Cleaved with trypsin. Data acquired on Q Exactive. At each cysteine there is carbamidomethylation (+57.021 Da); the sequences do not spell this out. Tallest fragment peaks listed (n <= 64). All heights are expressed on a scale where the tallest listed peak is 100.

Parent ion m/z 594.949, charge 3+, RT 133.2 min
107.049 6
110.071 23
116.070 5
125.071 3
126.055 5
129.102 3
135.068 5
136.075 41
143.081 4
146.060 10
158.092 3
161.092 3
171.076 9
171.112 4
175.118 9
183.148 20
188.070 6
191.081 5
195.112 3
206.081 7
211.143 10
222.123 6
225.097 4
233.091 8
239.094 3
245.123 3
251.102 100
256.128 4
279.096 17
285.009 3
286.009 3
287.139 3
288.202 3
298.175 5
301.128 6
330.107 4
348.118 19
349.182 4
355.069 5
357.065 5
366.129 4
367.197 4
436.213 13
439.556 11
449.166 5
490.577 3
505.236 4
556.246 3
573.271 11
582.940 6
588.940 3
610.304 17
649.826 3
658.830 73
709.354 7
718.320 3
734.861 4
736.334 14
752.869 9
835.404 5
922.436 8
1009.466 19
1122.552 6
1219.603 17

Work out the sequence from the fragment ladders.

The precursor has m/z 594.949 and charge 3+, which gives a neutral mass of 1781.825 Da.

Start at 19.018 (water plus a proton) and follow the y series from the C-terminus:
y1 175.118: +156.100 = R
y3 349.182: +174.064 = tentatively S + S
y4 436.213: +87.031 = S
y5 573.271: +137.058 = H
y6 736.334: +163.063 = Y
y7 835.404: +99.070 = V
y8 922.436: +87.032 = S
y9 1009.466: +87.030 = S
y10 1122.552: +113.086 = L/I
y11 1219.603: +97.051 = P
From the final y ion to the whole peptide (MH+): 563.23 = a gap, left open

From the N-terminus, the b series, with one proton (1.007) as its origin:
b2 279.096: +278.089 = tentatively D + Y, or M + M(+15.99), order unknown
b3 366.129: +87.033 = S

From b 366.129, y 1219.603 and the neutral mass: 198.11 = tentatively P + T, order unknown

Combined: <gap 278.089>S<gap 198.11>PLSSVYHS<gap 174.064>R. These steps give only the mass of each gap. Mass does not tell L from I, so L stands for either.

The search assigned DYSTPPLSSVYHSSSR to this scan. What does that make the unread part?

Gap 278.089 -> DY (278.090)
Gap 198.11 -> TP (198.100)
Gap 174.064 -> SS (174.064)
Peptide mass: 1781.822 Da (calculated).

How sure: very strong, 99%
Annotated peaks: 175.118 (y1); 349.182 (y3); 436.213 (y4); 573.271 (y5); 287.139 (y5++); 736.334 (y6); 835.404 (y7); 922.436 (y8); 1009.466 (y9); 505.236 (y9++); 1122.552 (y10); 1219.603 (y11); 610.304 (y11++); 658.830 (y12++); 709.354 (y13++); 752.869 (y14++); 279.096 (b2); 366.129 (b3); 158.092 (y1-NH3); 245.123 (y2-NH3); 556.246 (y5-NH3); 718.320 (y6-H2O); 649.826 (y12-H2O++); 348.118 (b3-H2O); 449.166 (b4-H2O); 251.102 (a2); 588.940 (p-H2O+++); 183.148 (internal-PL-CO); 195.112 (internal-PP); 211.143 (internal-PL); 225.097 (internal-HS); 298.175 (internal-PLS); 301.128 (internal-YH); 110.071 (immonium H); 136.075 (immonium Y)